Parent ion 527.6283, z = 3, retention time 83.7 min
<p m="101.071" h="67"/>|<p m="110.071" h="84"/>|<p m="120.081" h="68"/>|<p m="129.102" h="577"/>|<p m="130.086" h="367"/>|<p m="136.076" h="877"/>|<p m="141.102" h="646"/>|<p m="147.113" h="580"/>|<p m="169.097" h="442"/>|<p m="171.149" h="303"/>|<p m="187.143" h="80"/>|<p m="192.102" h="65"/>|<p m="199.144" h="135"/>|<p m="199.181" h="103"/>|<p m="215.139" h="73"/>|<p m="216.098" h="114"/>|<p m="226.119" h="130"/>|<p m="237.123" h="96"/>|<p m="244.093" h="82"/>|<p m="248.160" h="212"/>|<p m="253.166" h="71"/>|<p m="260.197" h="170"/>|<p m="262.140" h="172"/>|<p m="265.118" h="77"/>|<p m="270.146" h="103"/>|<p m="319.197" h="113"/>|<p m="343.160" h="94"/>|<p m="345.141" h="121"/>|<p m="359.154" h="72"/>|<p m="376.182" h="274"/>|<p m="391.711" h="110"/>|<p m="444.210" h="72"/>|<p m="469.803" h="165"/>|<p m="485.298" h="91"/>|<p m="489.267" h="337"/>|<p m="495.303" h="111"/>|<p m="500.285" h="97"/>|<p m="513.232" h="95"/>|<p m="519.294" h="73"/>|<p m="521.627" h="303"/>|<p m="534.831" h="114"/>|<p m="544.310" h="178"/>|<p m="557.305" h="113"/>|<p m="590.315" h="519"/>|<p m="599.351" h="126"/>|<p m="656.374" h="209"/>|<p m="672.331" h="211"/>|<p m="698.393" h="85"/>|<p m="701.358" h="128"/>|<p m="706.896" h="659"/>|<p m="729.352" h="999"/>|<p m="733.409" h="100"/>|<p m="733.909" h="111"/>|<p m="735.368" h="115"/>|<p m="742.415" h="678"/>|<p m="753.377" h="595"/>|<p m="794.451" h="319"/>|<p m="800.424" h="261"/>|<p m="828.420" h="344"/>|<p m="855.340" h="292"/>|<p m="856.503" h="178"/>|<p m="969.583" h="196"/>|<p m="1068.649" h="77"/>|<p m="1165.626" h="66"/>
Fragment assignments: {"y1 +K": 147.11, "y2 +T": 248.16, "y3 +A": 319.20, "y5 +PQ": 544.31, "y8 +GRV": 856.50, "y9 +I": 969.58, "y9++": 485.30, "y10 +V": 1068.65, "y10++": 534.83, "y11++ +E": 599.35, "y12++ +N": 656.37, "y13++ +T": 706.90, "y14++ +A": 742.42, "b2 +PA": 169.10, "b3 +T": 270.15, "b5 +NE": 513.23, "b10++": 519.29, "y1-H2O": 129.10, "y1-NH3": 130.09, "y14-H2O++": 733.41, "a2": 141.10, "p-H2O+++": 521.63, "int. NEV": 343.16, "int. TNE": 345.14, "int. TNEV": 444.21, "Imm-Q": 101.07, "y14-H2O++ isotope": 733.91}
Candidates: {"PATNEVIGRVPQATK": "99%"}
Modified residues: none | Formula: C68H117N21O22 | Monoisotopic mass: 1579.8682 Da | Bond coverage: 11 of 14 | Source protein: Methylmalonate-semialdehyde/malonate-semialdehyde dehydrogenase [acylating], mitochondrial (ALDH6A1, Q02252) | Location: 62-76 | Precursor neutral mass: 1579.863 Da

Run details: Sampled organism(s): Homo sapiens. Sample details: method: Q Exactive, LC-MS/MS. Frag. method: HCD.